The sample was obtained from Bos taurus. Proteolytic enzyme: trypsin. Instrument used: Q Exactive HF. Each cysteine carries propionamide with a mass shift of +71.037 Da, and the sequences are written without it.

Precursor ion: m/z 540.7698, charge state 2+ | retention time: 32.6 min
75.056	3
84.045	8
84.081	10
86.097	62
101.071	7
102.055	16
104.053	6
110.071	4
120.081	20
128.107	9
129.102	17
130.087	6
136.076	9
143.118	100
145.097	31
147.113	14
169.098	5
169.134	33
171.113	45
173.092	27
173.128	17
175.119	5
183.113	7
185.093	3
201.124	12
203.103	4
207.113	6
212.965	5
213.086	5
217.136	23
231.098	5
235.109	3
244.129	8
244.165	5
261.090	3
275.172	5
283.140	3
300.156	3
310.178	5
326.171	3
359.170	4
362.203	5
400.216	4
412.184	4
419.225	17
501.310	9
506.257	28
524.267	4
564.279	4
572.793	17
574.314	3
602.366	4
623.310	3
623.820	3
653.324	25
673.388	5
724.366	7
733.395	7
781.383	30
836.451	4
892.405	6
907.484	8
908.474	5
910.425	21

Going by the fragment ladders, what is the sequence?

Given a precursor m/z of 540.7698 and a charge of 2+, the neutral mass equals 1079.525 Da.

y series from the C-terminal end, starting value H2O + H+ (19.018):
y1 147.113: +128.095 = K
y? 275.172: +128.059 = a gap consistent with Q, or A + G
y? 362.203: +87.031 = S
y? 419.225: +57.022 = G
y? 506.257: +87.032 = S
y? 653.324: +147.067 = F
y? 724.366: +71.042 = A
y? 781.383: +57.017 = G
y? 910.425: +129.042 = E
From the final y ion to the full peptide (MH+): 170.11 = a gap consistent with A + V, or G + L/I

From a start of one proton (1.007), the b ions read from the N-terminal end:
b2 171.113: +170.106 = a gap consistent with A + V, or G + L/I
b3 300.156: +129.043 = E

That gives (170.106 Da)EGAFSGS(128.059 Da)K; these steps do not settle the rest.

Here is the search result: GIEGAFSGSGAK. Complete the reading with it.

170.106 Da is GI, whose residues add up to 170.106.
128.059 Da is GA, whose residues add up to 128.059.
Calculated mass 1079.525 Da; observed 1079.525 Da.

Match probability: 99%
Identified fragments:
mz,ion
84.045,Imm-E-H2O
84.081,Imm-K-NH3
86.097,Imm-L/I
102.055,Imm-E
120.081,Imm-F
129.102,y1-H2O
130.087,y1-NH3
143.118,a2
147.113,y1
171.113,b2
201.124,y2-NH3
207.113,internal FS-CO
235.109,internal FS
275.172,y3
300.156,b3
362.203,y4
419.225,y5
506.257,y6
653.324,y7
724.366,y8
781.383,y9
910.425,y10